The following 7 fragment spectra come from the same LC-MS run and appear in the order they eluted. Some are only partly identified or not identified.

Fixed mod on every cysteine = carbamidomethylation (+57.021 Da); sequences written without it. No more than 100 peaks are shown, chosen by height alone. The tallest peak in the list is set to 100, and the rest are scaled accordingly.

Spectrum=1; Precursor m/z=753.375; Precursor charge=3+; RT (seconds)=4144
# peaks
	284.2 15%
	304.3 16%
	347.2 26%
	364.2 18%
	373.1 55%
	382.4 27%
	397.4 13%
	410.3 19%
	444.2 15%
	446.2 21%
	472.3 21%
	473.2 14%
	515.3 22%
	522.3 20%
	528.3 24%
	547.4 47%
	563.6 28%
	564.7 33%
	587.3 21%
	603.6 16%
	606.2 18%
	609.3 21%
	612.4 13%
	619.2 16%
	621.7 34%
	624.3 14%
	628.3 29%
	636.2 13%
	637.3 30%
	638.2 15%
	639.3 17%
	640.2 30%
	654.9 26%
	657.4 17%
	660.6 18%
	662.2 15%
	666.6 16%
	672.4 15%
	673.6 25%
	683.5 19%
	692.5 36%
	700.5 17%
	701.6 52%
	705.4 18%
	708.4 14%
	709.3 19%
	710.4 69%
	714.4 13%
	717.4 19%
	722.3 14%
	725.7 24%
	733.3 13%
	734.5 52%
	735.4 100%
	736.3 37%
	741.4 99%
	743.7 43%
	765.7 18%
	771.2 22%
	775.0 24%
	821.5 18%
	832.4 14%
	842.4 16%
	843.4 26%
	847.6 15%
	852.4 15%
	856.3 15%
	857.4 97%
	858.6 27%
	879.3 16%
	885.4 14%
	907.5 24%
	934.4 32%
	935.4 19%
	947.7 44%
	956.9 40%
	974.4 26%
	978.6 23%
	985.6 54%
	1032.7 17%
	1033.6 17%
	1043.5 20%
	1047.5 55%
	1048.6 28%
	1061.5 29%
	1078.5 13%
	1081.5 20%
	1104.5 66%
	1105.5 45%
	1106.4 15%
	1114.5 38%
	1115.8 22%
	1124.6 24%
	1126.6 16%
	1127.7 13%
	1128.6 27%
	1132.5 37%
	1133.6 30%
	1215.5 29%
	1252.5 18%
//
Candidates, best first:
1. FRPNPTGDGTTEQFYTVSIK [confident]
What each peak is:
347.2 y3
373.1 a3
446.2 y4
515.3 b4
522.3 b10^2
547.4 y5
612.4 b5
637.3 b12^2
692.5 b13-H2O^2
701.6 b13^2
710.4 y6
775.0 b14^2
856.3 b15^2
857.4 y7
858.6 y7 iso1
885.4 b8
956.9 b17^2
985.6 y8
1043.5 b10
1114.5 y9
1215.5 y10

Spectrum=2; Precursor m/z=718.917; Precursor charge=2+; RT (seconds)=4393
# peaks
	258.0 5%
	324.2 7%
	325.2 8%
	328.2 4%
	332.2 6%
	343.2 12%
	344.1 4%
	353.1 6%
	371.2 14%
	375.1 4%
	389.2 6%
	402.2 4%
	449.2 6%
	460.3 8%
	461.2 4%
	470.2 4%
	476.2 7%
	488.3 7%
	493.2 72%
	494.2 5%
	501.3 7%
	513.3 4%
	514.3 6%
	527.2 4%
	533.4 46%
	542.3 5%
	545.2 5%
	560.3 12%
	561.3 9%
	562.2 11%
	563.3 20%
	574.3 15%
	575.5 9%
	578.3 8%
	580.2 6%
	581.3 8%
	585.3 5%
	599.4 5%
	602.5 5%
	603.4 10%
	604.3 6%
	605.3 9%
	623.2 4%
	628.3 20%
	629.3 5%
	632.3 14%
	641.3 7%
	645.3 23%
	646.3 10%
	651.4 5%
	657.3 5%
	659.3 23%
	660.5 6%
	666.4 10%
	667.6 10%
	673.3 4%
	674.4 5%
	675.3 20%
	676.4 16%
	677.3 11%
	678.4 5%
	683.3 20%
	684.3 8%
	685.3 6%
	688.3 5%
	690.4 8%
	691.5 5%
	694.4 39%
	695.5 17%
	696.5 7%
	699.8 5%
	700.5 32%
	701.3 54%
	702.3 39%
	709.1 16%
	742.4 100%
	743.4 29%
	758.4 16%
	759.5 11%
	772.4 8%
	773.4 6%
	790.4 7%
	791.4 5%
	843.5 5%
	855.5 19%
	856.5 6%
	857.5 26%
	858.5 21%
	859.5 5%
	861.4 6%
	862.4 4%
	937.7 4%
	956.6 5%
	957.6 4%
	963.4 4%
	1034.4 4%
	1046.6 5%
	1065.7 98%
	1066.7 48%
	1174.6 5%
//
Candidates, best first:
1. EAGLPLLPGSPGTVK selected as M+1 [fairly confident]
What each peak is:
258.0 b3
343.2 a4
353.1 b4-H2O
371.2 b4
501.3 y5
533.4 y11^2
563.3 b6-H2O
581.3 b6
628.3 y7-NH3
629.3 y7-NH3 iso1
645.3 y7
646.3 y7 iso1
666.4 a7
694.4 b7
695.5 b7 iso1
742.4 y8
743.4 y8 iso1
855.5 y9
856.5 y9 iso1
1065.7 y11
1066.7 y11 iso1

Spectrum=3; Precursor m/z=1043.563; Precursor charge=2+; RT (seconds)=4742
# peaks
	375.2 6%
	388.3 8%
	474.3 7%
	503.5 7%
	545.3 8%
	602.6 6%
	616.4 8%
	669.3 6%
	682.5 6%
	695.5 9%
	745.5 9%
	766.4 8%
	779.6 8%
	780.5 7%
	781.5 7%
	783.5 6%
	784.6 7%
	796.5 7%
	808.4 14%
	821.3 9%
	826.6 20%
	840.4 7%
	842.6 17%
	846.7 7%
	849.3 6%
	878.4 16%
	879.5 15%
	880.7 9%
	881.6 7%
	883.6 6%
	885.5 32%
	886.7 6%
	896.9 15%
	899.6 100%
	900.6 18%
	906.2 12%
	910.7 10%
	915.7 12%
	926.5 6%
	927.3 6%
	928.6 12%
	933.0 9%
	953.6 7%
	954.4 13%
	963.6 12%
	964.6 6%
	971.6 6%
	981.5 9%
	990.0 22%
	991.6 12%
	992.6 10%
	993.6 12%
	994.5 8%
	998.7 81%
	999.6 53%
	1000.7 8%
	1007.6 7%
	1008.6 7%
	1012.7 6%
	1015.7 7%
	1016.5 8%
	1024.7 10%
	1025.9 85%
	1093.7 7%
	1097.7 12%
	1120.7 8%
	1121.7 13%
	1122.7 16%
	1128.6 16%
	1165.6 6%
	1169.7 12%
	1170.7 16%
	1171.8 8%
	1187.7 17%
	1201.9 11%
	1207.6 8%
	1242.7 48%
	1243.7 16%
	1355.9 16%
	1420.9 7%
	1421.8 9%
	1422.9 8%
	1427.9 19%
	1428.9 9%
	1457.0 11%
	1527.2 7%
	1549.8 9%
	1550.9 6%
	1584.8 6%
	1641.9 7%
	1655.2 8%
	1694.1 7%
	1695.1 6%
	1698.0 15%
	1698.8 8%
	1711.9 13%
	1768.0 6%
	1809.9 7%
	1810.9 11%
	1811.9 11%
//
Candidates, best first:
1. LSASSNVDNTVVGPSILISGR [confident]
What each peak is:
545.3 y5
745.5 y7
842.6 y8
899.6 y9
900.6 y9 iso1
971.6 b10-H2O
998.7 y10
999.6 y10 iso1
1097.7 y11
1169.7 b12-H2O
1170.7 b12-NH3
1171.8 b12-NH3 iso1
1187.7 b12
1427.9 y14
1428.9 y14 iso1
1768.0 b18

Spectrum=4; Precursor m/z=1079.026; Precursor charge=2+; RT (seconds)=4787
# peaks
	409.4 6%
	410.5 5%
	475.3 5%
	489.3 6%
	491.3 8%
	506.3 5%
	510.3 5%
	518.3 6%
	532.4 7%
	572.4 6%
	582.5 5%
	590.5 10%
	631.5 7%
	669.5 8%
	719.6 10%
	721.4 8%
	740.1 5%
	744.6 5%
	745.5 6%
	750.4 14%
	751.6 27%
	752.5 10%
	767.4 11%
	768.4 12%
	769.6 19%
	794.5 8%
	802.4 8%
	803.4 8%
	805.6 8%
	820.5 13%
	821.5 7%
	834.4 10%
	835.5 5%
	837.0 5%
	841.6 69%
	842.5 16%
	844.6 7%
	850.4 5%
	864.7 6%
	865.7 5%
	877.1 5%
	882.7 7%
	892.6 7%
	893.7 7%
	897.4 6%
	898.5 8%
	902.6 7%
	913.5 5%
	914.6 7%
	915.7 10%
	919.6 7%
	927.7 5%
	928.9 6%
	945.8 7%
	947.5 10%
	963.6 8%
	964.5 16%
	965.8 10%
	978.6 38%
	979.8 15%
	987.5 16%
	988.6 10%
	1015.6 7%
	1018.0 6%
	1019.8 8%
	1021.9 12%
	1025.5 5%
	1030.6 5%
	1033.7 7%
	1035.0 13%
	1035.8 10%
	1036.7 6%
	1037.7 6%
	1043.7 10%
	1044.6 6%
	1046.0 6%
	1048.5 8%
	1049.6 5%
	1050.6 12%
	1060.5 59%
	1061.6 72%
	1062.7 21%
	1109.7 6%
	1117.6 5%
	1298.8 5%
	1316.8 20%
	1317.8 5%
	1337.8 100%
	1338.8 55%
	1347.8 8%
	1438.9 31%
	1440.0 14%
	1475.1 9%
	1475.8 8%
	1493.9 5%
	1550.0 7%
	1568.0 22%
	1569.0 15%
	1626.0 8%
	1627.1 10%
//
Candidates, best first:
1. DFVEVETPMMHPLVSGAAAR [confident]
What each peak is:
491.3 b4
532.4 y6
572.4 b5-H2O
590.5 b5
631.5 y7
669.5 y13^2
744.6 y8
802.4 b7-H2O
820.5 b7
821.5 b7 iso1
841.6 y9
842.5 y9 iso1
978.6 y10
1021.9 y19^2
1030.6 b9-H2O
1048.5 b9
1049.6 b9 iso1
1109.7 y11
1316.8 b11
1317.8 b11 iso1
1337.8 y13
1338.8 y13 iso1
1438.9 y14
1440.0 y14 iso1
1568.0 y15
1569.0 y15 iso1
1626.0 b14

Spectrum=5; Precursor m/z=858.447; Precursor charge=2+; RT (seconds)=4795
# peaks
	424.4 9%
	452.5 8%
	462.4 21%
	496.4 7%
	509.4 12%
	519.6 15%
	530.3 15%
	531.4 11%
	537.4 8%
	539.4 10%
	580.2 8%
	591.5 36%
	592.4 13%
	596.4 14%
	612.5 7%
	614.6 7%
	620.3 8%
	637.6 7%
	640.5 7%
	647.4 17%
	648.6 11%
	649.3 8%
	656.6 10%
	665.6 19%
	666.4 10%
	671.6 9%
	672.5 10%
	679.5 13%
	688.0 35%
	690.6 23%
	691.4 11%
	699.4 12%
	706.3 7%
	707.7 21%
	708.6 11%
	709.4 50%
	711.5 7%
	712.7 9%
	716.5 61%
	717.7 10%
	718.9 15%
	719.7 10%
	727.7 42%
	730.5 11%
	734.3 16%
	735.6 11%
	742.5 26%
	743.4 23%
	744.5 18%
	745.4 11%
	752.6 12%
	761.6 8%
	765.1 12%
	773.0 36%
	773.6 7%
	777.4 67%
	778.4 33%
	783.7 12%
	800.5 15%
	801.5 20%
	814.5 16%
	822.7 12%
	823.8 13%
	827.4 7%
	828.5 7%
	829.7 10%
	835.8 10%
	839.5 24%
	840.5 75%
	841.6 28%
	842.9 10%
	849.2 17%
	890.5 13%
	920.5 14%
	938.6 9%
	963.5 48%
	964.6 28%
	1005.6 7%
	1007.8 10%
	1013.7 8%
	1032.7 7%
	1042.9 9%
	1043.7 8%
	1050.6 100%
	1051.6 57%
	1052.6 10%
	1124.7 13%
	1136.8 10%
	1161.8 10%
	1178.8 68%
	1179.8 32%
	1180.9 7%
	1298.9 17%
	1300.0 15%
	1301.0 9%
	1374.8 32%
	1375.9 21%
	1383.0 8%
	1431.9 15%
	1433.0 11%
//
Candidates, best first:
1. LGLGPVQSWSVEEASR selected as M+1 [confident]
What each peak is:
462.4 y4
509.4 a6
519.6 b6-H2O
537.4 b6
591.5 y5
592.4 y5 iso1
637.6 a7
647.4 b7-H2O
665.6 b7
666.4 b7 iso1
672.5 y6-H2O
688.0 y12^2
690.6 y6
716.5 y13^2
752.6 b8
773.0 y14^2
777.4 y7
778.4 y7 iso1
801.5 y15^2
849.2 parent-H2O^2
938.6 b9
963.5 y8
964.6 y8 iso1
1032.7 y9-H2O
1050.6 y9
1051.6 y9 iso1
1124.7 b11
1178.8 y10
1179.8 y10 iso1
1374.8 y12
1375.9 y12 iso1
1383.0 b13
1431.9 y13
1433.0 y13 iso1

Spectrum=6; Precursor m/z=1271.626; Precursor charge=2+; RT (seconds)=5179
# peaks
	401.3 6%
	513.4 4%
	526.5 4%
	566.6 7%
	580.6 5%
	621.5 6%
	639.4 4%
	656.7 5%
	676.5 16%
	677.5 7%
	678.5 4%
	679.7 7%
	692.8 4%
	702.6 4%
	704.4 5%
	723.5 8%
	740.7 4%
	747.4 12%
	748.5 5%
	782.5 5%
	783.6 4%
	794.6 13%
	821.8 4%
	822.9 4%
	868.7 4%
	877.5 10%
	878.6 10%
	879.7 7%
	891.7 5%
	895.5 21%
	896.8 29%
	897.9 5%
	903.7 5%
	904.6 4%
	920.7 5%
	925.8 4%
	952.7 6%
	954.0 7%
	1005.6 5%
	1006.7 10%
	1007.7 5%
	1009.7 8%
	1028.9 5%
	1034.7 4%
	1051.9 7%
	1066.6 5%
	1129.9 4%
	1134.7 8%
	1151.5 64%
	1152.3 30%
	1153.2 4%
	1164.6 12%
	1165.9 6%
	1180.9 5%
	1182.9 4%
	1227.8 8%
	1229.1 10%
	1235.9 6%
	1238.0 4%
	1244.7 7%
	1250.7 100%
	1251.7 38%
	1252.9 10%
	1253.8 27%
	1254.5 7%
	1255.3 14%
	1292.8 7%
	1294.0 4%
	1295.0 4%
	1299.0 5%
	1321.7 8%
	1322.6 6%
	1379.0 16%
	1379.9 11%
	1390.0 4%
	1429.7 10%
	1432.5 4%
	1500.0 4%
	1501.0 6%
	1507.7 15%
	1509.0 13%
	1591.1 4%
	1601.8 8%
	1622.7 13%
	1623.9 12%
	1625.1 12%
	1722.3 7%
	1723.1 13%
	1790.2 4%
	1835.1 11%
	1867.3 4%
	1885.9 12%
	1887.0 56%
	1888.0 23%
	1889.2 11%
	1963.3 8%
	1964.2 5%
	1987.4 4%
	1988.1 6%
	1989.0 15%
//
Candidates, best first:
1. LQPQLQIVDEGAPSGGPSSDMFLR [confident]
What each peak is:
566.6 y4
580.6 b5
903.7 b8-NH3
920.7 b8
952.7 y8
1009.7 y9
1066.6 y10
1151.5 y22^2
1164.6 b10
1250.7 y12
1251.7 y12 iso1
1292.8 b12
1294.0 b12 iso1
1321.7 y13
1322.6 y13 iso1
1379.0 y14
1379.9 y14 iso1
1390.0 b13
1507.7 y15
1622.7 y16
1835.1 y18

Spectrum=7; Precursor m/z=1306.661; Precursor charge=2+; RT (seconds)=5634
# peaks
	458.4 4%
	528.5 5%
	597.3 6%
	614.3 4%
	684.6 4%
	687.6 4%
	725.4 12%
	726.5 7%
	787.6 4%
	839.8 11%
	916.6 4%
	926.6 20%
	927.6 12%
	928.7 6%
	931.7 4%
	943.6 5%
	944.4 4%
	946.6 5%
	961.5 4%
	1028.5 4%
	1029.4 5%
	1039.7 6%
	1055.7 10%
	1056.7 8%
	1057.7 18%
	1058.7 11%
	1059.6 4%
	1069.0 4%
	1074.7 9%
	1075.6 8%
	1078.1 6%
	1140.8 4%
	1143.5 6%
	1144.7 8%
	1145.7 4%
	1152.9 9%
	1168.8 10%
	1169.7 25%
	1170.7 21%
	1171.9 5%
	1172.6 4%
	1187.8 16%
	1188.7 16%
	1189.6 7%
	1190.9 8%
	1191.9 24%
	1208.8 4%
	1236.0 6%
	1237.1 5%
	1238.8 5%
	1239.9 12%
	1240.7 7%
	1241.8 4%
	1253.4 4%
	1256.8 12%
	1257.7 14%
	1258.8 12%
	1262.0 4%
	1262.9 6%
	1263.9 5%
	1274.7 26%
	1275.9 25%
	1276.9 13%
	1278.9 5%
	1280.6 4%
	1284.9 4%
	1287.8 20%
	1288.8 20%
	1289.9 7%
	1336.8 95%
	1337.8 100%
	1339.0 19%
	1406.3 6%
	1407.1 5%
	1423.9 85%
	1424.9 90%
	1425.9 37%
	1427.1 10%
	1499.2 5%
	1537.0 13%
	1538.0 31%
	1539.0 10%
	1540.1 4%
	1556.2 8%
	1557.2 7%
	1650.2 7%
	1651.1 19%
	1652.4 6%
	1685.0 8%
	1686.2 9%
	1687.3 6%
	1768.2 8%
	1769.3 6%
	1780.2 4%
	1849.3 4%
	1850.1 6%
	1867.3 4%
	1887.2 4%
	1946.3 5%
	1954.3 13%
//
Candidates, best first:
1. MNGLLESSELLSPALESNPLGDPAR selected as M+2 [leaning]
2. MN[Deamidated]GLLESSELLSPALESNPLGDPAR selected as M+1 [doubtful]
The extra dalton could be deamidation or an isotope peak.
What each peak is for the first candidate:
458.4 y4
725.4 y7
839.8 y8
926.6 y9
927.6 y9 iso1
943.6 b9-H2O
961.5 b9
1055.7 y10
1057.7 b10-NH3
1058.7 b10-NH3 iso1
1074.7 b10
1168.8 y11
1169.7 b11-H2O
1187.8 b11
1239.9 y12
1240.7 y12 iso1
1256.8 b12-H2O
1257.7 b12-NH3
1258.8 b12-NH3 iso1
1274.7 b12
1336.8 y13
1337.8 y13 iso1
1423.9 y14
1424.9 b14-H2O
1425.9 b14-H2O iso1
1537.0 y15
1538.0 b15-H2O
1650.2 y16
1685.0 b16

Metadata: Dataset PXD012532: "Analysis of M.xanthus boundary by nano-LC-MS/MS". The analysed material came from Myxococcus xanthus DK 1622. Cleavage enzyme: trypsin. Acquisition: CID on LTQ Orbitrap Velos. Fragment m/z values are accurate only to about 0.5.